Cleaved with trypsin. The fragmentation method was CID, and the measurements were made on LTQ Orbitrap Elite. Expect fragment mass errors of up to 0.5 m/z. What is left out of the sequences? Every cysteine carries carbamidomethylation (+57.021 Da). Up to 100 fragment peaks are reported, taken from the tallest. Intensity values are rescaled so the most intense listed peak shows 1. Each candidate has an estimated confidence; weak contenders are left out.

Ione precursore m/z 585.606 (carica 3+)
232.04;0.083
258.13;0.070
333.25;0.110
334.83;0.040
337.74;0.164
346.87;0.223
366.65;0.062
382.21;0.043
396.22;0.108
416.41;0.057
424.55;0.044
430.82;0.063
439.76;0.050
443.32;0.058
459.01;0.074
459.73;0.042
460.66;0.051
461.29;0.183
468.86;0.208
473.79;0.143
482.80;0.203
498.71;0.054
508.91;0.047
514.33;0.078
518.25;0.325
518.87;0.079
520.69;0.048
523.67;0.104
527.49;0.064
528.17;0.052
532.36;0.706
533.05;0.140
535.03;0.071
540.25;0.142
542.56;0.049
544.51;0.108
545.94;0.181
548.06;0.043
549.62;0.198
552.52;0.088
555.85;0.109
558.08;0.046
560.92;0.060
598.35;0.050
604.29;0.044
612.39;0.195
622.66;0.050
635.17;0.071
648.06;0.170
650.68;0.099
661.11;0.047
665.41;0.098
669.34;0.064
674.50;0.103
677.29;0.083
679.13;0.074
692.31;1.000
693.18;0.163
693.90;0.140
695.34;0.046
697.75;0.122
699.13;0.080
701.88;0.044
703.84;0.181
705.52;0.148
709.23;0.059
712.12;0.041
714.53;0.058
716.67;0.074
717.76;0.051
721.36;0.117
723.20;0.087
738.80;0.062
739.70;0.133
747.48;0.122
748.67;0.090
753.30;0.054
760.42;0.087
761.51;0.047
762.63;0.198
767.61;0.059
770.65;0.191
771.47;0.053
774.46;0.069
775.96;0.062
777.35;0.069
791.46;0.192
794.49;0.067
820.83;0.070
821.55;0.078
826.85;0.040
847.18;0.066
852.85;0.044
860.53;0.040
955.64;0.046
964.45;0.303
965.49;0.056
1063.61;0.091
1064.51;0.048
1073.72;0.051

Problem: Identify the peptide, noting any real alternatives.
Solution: SQVRCEGFVCAQTGR (near certain, 99%)

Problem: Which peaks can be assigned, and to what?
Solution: 232.04 [y_2] | 333.25 [y_3] | 346.87 [y_6++] | 396.22 [y_7++] | 461.29 [y_4] | 473.79 [b_8-H2O++] | 482.80 [b_8++] | 532.36 [y_5] | 612.39 [b_10++] | 648.06 [b_11++] | 692.31 [y_6] | 693.18 [y_6 iso1] | 760.42 [b_6] | 761.51 [b_6 iso1] | 762.63 [b_13++] | 770.65 [y_13++] | 791.46 [y_7] | 964.45 [b_8] | 965.49 [b_8 iso1] | 1063.61 [b_9] | 1064.51 [b_9 iso1]

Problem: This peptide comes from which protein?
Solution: Complement component C8 beta chain (C8B, P07358), residues 118 to 132.